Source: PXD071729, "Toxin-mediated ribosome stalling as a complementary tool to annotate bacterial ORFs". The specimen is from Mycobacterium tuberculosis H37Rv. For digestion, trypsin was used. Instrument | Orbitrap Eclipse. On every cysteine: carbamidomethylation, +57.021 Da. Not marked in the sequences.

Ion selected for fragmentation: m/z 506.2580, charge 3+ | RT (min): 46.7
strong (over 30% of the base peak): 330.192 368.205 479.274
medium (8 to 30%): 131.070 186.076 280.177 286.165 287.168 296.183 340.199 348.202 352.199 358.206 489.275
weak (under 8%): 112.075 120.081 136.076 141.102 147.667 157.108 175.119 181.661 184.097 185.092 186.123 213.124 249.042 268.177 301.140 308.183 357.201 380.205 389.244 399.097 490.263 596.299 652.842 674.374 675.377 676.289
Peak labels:
y1-H2O 157.11
y1 175.12
y6 676.29
Sequences that fit:
- KAQELGTLDEDAAR (prob. 60%)